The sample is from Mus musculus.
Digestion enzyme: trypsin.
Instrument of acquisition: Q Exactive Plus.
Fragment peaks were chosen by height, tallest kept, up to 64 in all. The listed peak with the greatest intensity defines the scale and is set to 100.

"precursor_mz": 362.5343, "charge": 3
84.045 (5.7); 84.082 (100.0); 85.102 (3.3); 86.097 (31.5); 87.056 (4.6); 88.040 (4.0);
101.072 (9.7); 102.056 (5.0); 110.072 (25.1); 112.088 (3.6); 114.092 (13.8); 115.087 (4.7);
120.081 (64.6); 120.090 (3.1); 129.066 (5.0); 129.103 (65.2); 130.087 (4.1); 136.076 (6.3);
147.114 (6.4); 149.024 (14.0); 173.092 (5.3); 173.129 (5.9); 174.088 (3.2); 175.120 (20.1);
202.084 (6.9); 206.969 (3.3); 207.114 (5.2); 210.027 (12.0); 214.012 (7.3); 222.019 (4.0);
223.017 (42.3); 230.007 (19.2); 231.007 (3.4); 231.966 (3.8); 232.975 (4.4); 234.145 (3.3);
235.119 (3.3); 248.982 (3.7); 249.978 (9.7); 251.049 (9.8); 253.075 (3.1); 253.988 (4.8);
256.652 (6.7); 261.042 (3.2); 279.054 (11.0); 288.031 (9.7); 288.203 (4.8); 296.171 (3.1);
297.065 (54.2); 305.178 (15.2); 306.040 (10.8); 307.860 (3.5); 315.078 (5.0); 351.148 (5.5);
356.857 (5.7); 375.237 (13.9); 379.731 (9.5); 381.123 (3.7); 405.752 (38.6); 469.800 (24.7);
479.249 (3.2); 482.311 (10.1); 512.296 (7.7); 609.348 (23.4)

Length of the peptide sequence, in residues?
Number of residues: 9.

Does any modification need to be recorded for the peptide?
No, there is none to report.

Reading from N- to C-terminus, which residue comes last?
Arginine (R)

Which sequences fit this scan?
KNSFPHSLR - near certain, 99%

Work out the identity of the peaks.
- imm. K-17, 84.082
- imm. F, 120.081
- imm. L/I, 86.097
- imm. H, 110.072
- y5, 609.348
- y1, 175.120
- y5^2, 305.178
- y3, 375.237
- y4, 512.296
- y4^2, 256.652
- precursor-17^3, 356.857
- y2, 288.203
- imm. N, 87.056
- imm. R-17, 112.088
- y8^2, 479.249
- y5-18^2, 296.171

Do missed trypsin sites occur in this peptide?
The missed-cleavage count is 1, with no cut after K1.

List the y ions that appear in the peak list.
y1, y2, y3, y4, y5 and y8.

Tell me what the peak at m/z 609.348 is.
The ion observed at m/z 609.348 is y5. It represents the last 5 residues (PHSLR), charge 1+.